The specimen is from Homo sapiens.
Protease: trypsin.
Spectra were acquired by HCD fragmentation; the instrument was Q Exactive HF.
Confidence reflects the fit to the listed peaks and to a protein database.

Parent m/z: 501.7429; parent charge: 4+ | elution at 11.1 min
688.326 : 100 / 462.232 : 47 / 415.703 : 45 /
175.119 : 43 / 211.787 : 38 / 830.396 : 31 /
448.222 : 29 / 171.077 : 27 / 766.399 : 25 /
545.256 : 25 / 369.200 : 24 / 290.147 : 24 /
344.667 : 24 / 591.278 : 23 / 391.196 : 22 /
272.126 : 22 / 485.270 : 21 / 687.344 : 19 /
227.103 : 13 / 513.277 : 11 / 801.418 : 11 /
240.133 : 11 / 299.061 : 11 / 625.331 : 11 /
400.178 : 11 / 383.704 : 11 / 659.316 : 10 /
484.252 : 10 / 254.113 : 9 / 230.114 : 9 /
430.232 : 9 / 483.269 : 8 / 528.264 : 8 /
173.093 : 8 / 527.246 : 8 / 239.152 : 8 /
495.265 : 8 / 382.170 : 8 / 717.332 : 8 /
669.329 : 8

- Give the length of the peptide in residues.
  18 residues.

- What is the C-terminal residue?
  Arginine [R].

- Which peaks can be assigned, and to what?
  688.326 [y6], 462.232 [y4], 175.119 [y1], 545.256 [b5], 290.147 [y2], 344.667 [y6^2], 591.278 [y5], 391.196 [y3], 227.103 [PE internal], 801.418 [y7], 430.232 [b4], 173.093 [AT internal], 527.246 [b5-H2O]

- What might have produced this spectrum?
  KATEDEGSEQKIPEATN[+0.9840]R
Reliability: 99%